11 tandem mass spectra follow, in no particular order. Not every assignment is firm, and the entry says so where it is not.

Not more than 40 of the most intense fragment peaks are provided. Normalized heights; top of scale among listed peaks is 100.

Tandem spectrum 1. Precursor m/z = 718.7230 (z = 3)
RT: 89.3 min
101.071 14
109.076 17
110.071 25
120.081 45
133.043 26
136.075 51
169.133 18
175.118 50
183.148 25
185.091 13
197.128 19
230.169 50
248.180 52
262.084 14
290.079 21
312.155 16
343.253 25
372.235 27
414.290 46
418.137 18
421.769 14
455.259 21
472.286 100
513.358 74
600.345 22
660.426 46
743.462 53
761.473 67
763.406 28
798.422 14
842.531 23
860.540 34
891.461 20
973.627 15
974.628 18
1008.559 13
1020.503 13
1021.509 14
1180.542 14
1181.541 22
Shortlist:
  [TMT6plex]-LAVFTVLC[Carbamidomethyl]EQYQPSLR via the M+1 peak (almost certain, 99%)
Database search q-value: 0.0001 | From protein: Golgi to ER traffic protein 4 homolog (Get4, Q9D1H7)
Peak identities:
101.071 → imm(Q)
120.081 → imm(F)
133.043 → imm(C(cam))
136.075 → imm(Y)
175.118 → y_1
185.091 → internal-PS
230.169 → tag ion
262.084 → internal-C[Carbamidomethyl]E-CO
290.079 → internal-C[Carbamidomethyl]E
343.253 → b_1
414.290 → b_2
418.137 → internal-C[Carbamidomethyl]EQ
455.259 → y_4-NH3
472.286 → y_4
513.358 → b_3
600.345 → y_5
660.426 → b_4
743.462 → b_5-H2O
761.473 → b_5
763.406 → y_6
842.531 → b_6-H2O
860.540 → b_6
891.461 → y_7
973.627 → b_7
974.628 → b_7 iso1
1020.503 → y_8
1021.509 → y_8 iso1
1180.542 → y_9
1181.541 → y_9 iso1

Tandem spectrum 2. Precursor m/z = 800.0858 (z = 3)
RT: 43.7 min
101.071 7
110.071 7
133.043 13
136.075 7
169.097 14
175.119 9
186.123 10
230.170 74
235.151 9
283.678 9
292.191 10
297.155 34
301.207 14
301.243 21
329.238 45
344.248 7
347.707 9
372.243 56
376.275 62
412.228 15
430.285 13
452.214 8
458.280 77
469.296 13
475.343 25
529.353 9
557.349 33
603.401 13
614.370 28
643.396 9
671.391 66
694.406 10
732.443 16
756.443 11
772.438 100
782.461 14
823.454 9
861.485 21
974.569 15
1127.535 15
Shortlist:
  [TMT6plex]-AAPPQESGC[Carbamidomethyl]PAQLEEQVK[TMT6plex] via the M+1 peak (almost certain, 99%)
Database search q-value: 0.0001 | From protein: Probable ATP-dependent RNA helicase DDX20 (Ddx20, Q9JJY4)
Peak identities:
101.071 → imm(Q)
133.043 → imm(C(cam))
230.170 → tag ion
297.155 → internal-PAQ
301.207 → b_1
344.248 → a_2
372.243 → b_2
376.275 → y_1
452.214 → internal-PPQE
469.296 → b_3
475.343 → y_2
603.401 → y_3
694.406 → b_5
732.443 → y_4
823.454 → b_6
861.485 → y_5
974.569 → y_6
1127.535 → b_9

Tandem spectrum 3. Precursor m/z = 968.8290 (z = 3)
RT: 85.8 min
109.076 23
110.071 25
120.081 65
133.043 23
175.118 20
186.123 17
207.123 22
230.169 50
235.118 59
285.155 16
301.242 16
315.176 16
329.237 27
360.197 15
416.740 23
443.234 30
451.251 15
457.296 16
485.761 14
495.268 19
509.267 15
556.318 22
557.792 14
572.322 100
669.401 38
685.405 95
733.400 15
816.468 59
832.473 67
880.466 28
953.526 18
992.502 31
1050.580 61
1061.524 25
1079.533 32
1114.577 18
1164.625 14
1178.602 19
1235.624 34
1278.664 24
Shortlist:
  [TMT6plex]-VQDLFC[Carbamidomethyl]SVGLNVNNPHFLIM[Oxidation]QGR via the M+1 peak (more likely than not, 80%)
  [TMT6plex]-VQDLFC[Carbamidomethyl]SVGLNVNN[Deamidated]PHFLIM[Oxidation]QGR (less likely, 10%)
A deamidated peptide is hard to tell from a heavier isotope of the unmodified one.
From protein: Structural maintenance of chromosomes protein 2 (Smc2, Q8CG48)
Peak identities, taking the likeliest candidate:
110.071 → imm(H)
120.081 → imm(F)
133.043 → imm(C(cam))
175.118 → y_1
207.123 → internal-PH-CO
230.169 → tag ion
235.118 → internal-PH
285.155 → internal-GLN
301.242 → a_1
329.237 → b_1
360.197 → y_3
443.234 → y_4-CH4SO
457.296 → b_2
495.268 → internal-PHFL
509.267 → y_8++
556.318 → y_5-CH4SO
557.792 → y_9++
572.322 → b_3
669.401 → y_6-CH4SO
685.405 → b_4
733.400 → y_6
816.468 → y_7-CH4SO
832.473 → b_5
880.466 → y_7
953.526 → y_8-CH4SO
992.502 → b_6
1050.580 → y_9-CH4SO
1061.524 → b_7-H2O
1079.533 → b_7
1114.577 → y_9
1164.625 → y_10-CH4SO
1178.602 → b_8
1235.624 → b_9
1278.664 → y_11-CH4SO

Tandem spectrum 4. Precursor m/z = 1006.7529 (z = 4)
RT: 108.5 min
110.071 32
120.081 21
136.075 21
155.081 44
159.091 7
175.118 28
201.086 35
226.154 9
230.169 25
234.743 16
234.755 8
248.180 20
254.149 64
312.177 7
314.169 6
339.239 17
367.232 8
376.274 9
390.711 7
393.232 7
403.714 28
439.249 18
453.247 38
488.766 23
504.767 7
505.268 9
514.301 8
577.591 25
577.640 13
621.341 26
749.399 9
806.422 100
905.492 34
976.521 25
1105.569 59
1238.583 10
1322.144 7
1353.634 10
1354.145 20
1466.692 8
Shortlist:
  [TMT6plex]-YIDQGVAELVPGVLFVDEVHM[Oxidation]LDIEC[Carbamidomethyl]FTYLHR via the M+1 peak (more likely than not, 65%)
  [TMT6plex]-YIDQGVAELVP[Oxidation]GVLFVDEVHMLDIEC[Carbamidomethyl]FTYLHR via the M+1 peak (less likely, 20%)
  none of these (less likely, 15%)
Positional isomers that this scan does not fully resolve.
From protein: RuvB-like 1 (Ruvbl1, P60122)
Peak identities, taking the likeliest candidate:
110.071 → imm(H)
120.081 → imm(F)
136.075 → imm(Y)
155.081 → internal-PG
175.118 → y_1
201.086 → internal-AE
230.169 → tag ion
254.149 → internal-VPG
312.177 → y_2
314.169 → internal-AEL
367.232 → internal-LVPG
393.232 → b_1
514.301 → internal-PGVLF
621.341 → b_3
749.399 → b_4
806.422 → b_5
905.492 → b_6
976.521 → b_7
1105.569 → b_8
1238.583 → y_9
1353.634 → y_10
1466.692 → y_11

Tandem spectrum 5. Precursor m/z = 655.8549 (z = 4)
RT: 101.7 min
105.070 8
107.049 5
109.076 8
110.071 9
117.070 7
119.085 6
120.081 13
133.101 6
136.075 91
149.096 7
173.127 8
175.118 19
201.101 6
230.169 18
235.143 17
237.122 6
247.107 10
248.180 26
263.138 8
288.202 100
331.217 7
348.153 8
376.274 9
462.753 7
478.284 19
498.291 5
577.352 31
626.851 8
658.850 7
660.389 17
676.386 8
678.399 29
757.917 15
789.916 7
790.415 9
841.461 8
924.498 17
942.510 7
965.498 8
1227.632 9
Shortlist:
  [TMT6plex]-TFVTYTVYVSM[Oxidation]IALERPDLR via the M+1 peak (highly likely, 95%)
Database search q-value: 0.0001 | From protein: 26S proteasome non-ATPase regulatory subunit 6 (Psmd6, Q99JI4)
Peak identities:
120.081 → imm(F)
136.075 → imm(Y)
175.118 → y_1
230.169 → tag ion
235.143 → internal-VY-CO
263.138 → internal-VY
288.202 → y_2
331.217 → b_1
478.284 → b_2
577.352 → b_3
626.851 → y_11-CH4SO++
658.850 → y_11++
660.389 → b_4-H2O
678.399 → b_4
757.917 → y_13-CH4SO++
789.916 → y_13++
790.415 → y_13++ iso1
841.461 → b_5
924.498 → b_6-H2O
942.510 → b_6

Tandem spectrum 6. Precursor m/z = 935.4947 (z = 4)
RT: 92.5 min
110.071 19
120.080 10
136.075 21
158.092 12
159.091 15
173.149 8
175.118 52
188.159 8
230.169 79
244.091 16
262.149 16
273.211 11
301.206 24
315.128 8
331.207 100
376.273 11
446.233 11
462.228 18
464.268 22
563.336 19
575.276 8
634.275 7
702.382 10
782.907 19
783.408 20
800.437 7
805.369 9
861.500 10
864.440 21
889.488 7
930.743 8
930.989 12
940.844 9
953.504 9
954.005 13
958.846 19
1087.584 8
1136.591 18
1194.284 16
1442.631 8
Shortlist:
  [TMT6plex]-AYVWDNNK[TMT6plex]DLVEWLEK[TMT6plex]QLTEEDGVR via the M+2 peak (more likely than not, 70%)
  [TMT6plex]-AYVWDNN[Deamidated]K[TMT6plex]DLVEWLEK[TMT6plex]QLTEEDGVR via the M+1 peak (less likely, 10%)
  [TMT6plex]-AYVWDN[Deamidated]NK[TMT6plex]DLVEWLEK[TMT6plex]QLTEEDGVR via the M+1 peak (less likely, 10%)
  [TMT6plex]-AYVWDNNK[TMT6plex]DLVEWLEK[TMT6plex]Q[Deamidated]LTEEDGVR via the M+1 peak (less likely, 5%)
A deamidated peptide is hard to tell from a heavier isotope of the unmodified one.
From protein: Acetyl-CoA carboxylase 1 (Acaca, Q5SWU9)
Peak identities, taking the likeliest candidate:
136.075 → imm(Y)
158.092 → y_1-NH3
159.091 → imm(W)
175.118 → y_1
230.169 → tag ion
273.211 → a_1
301.206 → b_1
331.207 → y_3
446.233 → y_4
464.268 → b_2
563.336 → b_3
575.276 → y_5
702.382 → y_10++
782.907 → b_9++
783.408 → b_9++ iso1
805.369 → y_7
864.440 → b_5
930.743 → precursor-NH3++++
930.989 → precursor-NH3++++ iso1
953.504 → b_12++
954.005 → b_12++ iso1

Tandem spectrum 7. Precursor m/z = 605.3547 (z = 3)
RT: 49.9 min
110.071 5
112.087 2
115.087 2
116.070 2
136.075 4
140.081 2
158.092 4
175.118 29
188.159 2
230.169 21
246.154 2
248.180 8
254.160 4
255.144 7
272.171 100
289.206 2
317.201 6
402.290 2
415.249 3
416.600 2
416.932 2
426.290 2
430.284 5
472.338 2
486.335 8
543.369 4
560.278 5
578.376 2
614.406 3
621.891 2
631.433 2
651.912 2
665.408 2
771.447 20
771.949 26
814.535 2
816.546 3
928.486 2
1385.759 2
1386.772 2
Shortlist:
  [TMT6plex]-SILAK[TMT6plex]PSSSPDPR via the M+1 peak (almost certain, 99%)
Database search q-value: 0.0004 | From protein: Death-inducer obliterator 1 (Dido1, Q8C9B9)
Peak identities:
112.087 → imm(R-NH3)
158.092 → y_1-NH3
175.118 → y_1
230.169 → tag ion
254.160 → y_2-H2O
255.144 → y_2-NH3
272.171 → y_2
289.206 → a_1
317.201 → b_1
402.290 → a_2
430.284 → b_2
486.335 → b_5++
543.369 → b_3
578.376 → b_7++
614.406 → b_4
621.891 → b_8++
665.408 → b_9++
771.447 → b_11++
771.949 → b_11++ iso1

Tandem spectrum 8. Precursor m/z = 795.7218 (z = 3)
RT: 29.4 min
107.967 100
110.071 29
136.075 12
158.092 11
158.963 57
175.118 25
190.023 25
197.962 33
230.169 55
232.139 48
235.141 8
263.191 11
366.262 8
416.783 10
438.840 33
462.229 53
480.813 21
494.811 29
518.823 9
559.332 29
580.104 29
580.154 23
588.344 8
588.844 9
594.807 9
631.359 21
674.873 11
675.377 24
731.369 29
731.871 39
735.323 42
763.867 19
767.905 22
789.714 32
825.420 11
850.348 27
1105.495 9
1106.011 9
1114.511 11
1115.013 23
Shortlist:
  [TMT6plex]-AK[TMT6plex]TTQEGSSADDTGDTEGR via the M+1 peak (almost certain, 99%)
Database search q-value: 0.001 | From protein: Transcriptional regulator ATRX (Atrx, Q61687)
Peak identities:
158.092 → y_1-NH3
175.118 → y_1
230.169 → tag ion
232.139 → y_2
462.229 → y_4
494.811 → b_5++
559.332 → b_6++
631.359 → b_8++
674.873 → b_9++
675.377 → b_9++ iso1
735.323 → y_7
767.905 → b_11++
789.714 → precursor-NH3+++
825.420 → b_12++
850.348 → y_8

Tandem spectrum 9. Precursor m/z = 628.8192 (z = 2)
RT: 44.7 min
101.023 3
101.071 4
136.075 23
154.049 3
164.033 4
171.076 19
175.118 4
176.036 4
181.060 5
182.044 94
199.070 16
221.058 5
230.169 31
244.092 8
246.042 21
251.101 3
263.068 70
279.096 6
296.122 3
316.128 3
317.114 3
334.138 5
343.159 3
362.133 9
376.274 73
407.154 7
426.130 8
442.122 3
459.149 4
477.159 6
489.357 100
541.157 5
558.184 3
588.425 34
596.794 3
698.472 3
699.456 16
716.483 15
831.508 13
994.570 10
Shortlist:
  DM[Oxidation]YDQVLK[TMT6plex] (almost certain, 99%)
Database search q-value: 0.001 | From protein: Acetyl-CoA carboxylase 1 (Acaca, Q5SWU9)
Peak identities:
101.071 → imm(Q)
136.075 → imm(Y)
199.070 → b_2-CH4SO
230.169 → tag ion
244.092 → internal-DQ
251.101 → internal-YD-CO
263.068 → b_2
279.096 → internal-YD
343.159 → internal-DQV
362.133 → b_3-CH4SO
376.274 → y_1
407.154 → internal-YDQ
426.130 → b_3
477.159 → b_4-CH4SO
489.357 → y_2
541.157 → b_4
588.425 → y_3
698.472 → y_4-H2O
699.456 → y_4-NH3
716.483 → y_4
831.508 → y_5
994.570 → y_6

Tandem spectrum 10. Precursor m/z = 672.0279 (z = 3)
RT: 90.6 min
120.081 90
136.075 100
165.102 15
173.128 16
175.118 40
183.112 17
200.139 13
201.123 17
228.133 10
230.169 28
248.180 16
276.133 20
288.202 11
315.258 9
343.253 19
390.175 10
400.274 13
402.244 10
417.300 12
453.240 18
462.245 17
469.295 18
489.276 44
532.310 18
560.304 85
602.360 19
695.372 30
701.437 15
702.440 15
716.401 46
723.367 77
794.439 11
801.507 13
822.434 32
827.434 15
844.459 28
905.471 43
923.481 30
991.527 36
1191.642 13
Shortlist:
  [TMT6plex]-IGC[Carbamidomethyl]YVTVFQNISNLR via the M+1 peak (almost certain, 99%)
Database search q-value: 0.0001 | From protein: Bridging integrator 2 (Bin2, D3Z6Q9)
Peak identities:
120.081 → imm(F)
136.075 → imm(Y)
173.128 → internal-VT-CO
175.118 → y_1
183.112 → internal-VT-H2O
200.139 → internal-NI-CO
201.123 → internal-VT
228.133 → internal-NI
230.169 → tag ion
276.133 → internal-FQ
288.202 → y_2
315.258 → a_1
343.253 → b_1
390.175 → internal-FQN
400.274 → b_2
402.244 → y_3
489.276 → y_4
532.310 → a_3
560.304 → b_3
602.360 → y_5
695.372 → a_4
716.401 → y_6
723.367 → b_4
794.439 → a_5
822.434 → b_5
827.434 → y_7-NH3
844.459 → y_7
905.471 → b_6-H2O
923.481 → b_6
991.527 → y_8
1191.642 → y_10

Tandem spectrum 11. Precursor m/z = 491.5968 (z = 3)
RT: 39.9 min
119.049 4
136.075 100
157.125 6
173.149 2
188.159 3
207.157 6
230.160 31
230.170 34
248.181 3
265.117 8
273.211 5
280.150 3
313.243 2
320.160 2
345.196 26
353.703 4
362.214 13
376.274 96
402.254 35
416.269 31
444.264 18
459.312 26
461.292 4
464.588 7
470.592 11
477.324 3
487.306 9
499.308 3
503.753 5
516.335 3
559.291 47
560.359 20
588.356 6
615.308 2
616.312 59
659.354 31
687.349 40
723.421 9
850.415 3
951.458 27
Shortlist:
  [TMT6plex]-DVDGAFM[Oxidation]NK[TMT6plex] via the M+2 peak (highly likely, 95%)
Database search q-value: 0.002 | From protein: Keratin, type II cytoskeletal 2 oral (Krt76, Q3UV17)
Peak identities:
230.170 → tag ion
345.196 → b_1
376.274 → y_1
416.269 → a_2
444.264 → b_2
559.291 → b_3
616.312 → b_4
659.354 → a_5
687.349 → b_5

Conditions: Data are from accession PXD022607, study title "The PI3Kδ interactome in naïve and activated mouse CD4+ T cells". The sample analysed here came from Mus musculus. Sample conditions: material: CD4+ T cell blasts; extract: streptavidin affinity purification; mixed: p110δ-AviTag vs control pull-down, unstimulated vs TCR-stimulated. Proteins were proteolysed with trypsin. Precursors were fragmented using HCD; instrument: Q Exactive Plus.